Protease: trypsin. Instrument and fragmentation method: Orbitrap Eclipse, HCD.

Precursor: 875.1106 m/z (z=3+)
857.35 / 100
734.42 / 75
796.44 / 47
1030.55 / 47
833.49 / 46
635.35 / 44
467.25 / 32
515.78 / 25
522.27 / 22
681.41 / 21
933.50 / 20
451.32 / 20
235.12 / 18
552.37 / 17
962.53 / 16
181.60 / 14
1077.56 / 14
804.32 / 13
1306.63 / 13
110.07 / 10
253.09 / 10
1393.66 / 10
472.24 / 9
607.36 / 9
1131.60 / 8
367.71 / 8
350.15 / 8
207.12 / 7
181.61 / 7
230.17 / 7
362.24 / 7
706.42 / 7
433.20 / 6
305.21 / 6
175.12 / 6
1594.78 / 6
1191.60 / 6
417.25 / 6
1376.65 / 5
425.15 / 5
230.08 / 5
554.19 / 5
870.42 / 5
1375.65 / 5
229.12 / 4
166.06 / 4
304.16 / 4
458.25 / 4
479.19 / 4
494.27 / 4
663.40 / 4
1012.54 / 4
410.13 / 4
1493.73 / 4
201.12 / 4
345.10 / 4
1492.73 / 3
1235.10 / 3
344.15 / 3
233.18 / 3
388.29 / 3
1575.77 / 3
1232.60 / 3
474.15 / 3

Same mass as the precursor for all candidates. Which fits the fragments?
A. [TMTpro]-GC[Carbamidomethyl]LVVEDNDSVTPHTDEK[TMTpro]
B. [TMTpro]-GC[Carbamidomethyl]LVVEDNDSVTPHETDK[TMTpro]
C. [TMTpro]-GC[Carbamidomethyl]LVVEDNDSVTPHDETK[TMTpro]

The answer is C. The b and y ions that match come to 18 for A, 18 for B and 20 for C.

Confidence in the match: very strong
Peak identities: 734.42: b4 | 796.44: y4 | 1030.55: y6 | 833.49: b5 | 635.35: b3 | 467.25: y5(2+) | 515.78: y6(2+) | 522.27: b2 | 681.41: y3 | 933.50: y5 | 451.32: y1 | 235.12: internal-PH | 552.37: y2 | 962.53: b6 | 1077.56: b7 | 1306.63: b9 | 110.07: imm(H) | 253.09: internal-HD | 1393.66: b10 | 607.36: a3 | 1131.60: y7 | 350.15: internal-PHD | 207.12: internal-PH-28 | 362.24: b1 | 706.42: a4 | 305.21: tag ion | 1191.60: b8 | 1376.65: b10-18 13C | 230.08: internal-DN | 1375.65: b10-18 | 229.12: internal-VE | 458.25: y5-18(2+) | 479.19: internal-PHDE | 494.27: a2 | 663.40: y3-18 | 1012.54: y6-18 | 1493.73: b11 13C | 201.12: internal-VT | 345.10: internal-DND | 1492.73: b11 | 344.15: internal-VED | 1575.77: b12-18 | 474.15: internal-EDND